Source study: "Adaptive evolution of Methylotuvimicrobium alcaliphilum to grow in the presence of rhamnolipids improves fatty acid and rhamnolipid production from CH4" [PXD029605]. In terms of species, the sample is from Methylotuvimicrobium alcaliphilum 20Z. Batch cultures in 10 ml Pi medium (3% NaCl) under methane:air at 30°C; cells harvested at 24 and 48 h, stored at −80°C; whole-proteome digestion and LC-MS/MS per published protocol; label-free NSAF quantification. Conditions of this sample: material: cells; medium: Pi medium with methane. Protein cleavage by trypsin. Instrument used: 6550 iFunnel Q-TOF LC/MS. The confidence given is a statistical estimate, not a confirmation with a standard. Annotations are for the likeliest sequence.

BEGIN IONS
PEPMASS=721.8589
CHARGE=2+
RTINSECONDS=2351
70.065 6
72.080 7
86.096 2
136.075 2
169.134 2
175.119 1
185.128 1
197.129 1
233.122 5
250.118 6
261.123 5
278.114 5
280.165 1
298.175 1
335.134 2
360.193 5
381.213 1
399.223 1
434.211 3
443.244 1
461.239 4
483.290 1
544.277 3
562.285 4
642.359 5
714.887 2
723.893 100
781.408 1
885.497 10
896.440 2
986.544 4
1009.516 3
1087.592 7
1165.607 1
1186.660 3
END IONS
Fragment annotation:
y7 781.408
y8 +D 896.440
y9 +L 1009.516
y11 +GV 1165.607
b2 +NY 278.114
b3 +G 335.134
b4 +V 434.211
a2 250.118
imm. V 72.080
imm. L/I 86.096
imm. Y 136.075
Match: NYGVLDGDLTTFK (prob. 90%)
Formula: C65H99N15O22
Theoretical neutral mass: 1441.7089 Da
Share of listed intensity explained: 16%
Cleavages seen: 5 of 12
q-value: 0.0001
Neutral mass: 1441.703 Da